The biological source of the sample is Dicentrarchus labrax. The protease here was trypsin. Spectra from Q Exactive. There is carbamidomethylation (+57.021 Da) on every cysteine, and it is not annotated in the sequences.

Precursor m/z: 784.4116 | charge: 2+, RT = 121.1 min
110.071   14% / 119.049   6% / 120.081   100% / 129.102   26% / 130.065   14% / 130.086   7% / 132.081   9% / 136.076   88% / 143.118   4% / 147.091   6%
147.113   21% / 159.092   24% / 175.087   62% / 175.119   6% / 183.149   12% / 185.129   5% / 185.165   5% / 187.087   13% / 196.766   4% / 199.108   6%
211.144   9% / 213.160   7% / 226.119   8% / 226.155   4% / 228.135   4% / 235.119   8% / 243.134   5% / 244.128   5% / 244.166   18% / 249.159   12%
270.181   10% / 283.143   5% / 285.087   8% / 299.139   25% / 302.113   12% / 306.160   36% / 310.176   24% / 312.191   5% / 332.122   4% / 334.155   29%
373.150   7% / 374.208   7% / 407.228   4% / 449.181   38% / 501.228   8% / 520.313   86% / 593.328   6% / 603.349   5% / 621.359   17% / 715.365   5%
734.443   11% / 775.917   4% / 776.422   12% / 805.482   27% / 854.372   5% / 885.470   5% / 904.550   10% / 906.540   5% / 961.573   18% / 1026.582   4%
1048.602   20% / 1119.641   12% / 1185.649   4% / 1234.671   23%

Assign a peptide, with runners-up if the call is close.
FWDASGVALTPLYK
Certainty: 99%

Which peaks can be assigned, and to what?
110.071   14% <?> / 119.049   6% <?> / 120.081   100% <immonium F> / 129.102   26% <y1-H2O+> / 130.065   14% <?> / 130.086   7% <y1-NH3+> / 132.081   9% <?> / 136.076   88% <immonium Y> / 143.118   4% <?> / 147.091   6% <?>
147.113   21% <y1+> / 159.092   24% <immonium W> / 175.087   62% <?> / 175.119   6% <?> / 183.149   12% <int PL-CO> / 185.129   5% <int AL> / 185.165   5% <?> / 187.087   13% <?> / 196.766   4% <?> / 199.108   6% <int TP>
211.144   9% <int PL> / 213.160   7% <?> / 226.119   8% <int SGV-H2O> / 226.155   4% <?> / 228.135   4% <int GVA> / 235.119   8% <?> / 243.134   5% <?> / 244.128   5% <int SGV> / 244.166   18% <?> / 249.159   12% <?>
270.181   10% <?> / 283.143   5% <?> / 285.087   8% <?> / 299.139   25% <?> / 302.113   12% <int WD> / 306.160   36% <a2+> / 310.176   24% <y2+> / 312.191   5% <int LTP> / 332.122   4% <?> / 334.155   29% <b2+>
373.150   7% <int WDA> / 374.208   7% <int PLY> / 407.228   4% <?> / 449.181   38% <b3+> / 501.228   8% <?> / 520.313   86% <y4+> / 593.328   6% <?> / 603.349   5% <y5-H2O+> / 621.359   17% <y5+> / 715.365   5% <?>
734.443   11% <y6+> / 775.917   4% <?> / 776.422   12% <?> / 805.482   27% <y7+> / 854.372   5% <?> / 885.470   5% <?> / 904.550   10% <y8+> / 906.540   5% <?> / 961.573   18% <y9+> / 1026.582   4% <?>
1048.602   20% <y10+> / 1119.641   12% <y11+> / 1185.649   4% <?> / 1234.671   23% <y12+>